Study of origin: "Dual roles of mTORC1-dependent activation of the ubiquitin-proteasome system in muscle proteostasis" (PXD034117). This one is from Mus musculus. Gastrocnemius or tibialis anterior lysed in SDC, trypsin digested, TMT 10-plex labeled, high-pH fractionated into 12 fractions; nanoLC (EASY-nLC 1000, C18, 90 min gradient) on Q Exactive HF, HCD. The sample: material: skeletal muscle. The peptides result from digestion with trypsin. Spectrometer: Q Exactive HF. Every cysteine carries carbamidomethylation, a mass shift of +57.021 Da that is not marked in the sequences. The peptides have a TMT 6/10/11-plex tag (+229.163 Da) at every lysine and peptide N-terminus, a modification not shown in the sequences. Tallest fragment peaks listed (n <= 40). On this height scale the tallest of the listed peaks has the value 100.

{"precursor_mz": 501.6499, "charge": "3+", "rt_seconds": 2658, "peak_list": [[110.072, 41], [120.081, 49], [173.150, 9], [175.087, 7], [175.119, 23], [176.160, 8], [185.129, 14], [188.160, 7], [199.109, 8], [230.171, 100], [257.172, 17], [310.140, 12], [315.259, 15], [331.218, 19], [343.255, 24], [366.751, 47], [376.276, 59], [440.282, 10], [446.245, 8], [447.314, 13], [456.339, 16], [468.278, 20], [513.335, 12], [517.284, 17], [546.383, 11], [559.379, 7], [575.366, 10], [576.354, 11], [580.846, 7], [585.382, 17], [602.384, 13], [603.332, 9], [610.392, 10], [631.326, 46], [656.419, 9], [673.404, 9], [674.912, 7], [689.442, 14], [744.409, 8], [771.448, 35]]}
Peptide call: LIEADISKR
Assignment confidence: 99%
PTMs: only the fixed ones
Elemental formula: C61[13C]8H121N15[15N]2O19
Monoisotopic mass: 1501.9234 Da
Precursor mass error: +3.0 ppm
Share of listed intensity explained: 40%
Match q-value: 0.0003
Stretches of unproven order: I6-K8
Explained peaks:
175.119	y1
230.171	tag ion
315.259	a1
343.255	b1
366.751	y4(2+)
456.339	b2
580.846	y8(2+)
585.382	b3
602.384	y3-NH3
656.419	b4
771.448	b5
Likely interfering peptide: DTANLFPHK (3+), giving y1 376.276, b2 446.245, y2 513.335, b3 517.284, y3 610.392, b4 631.326, b5 744.409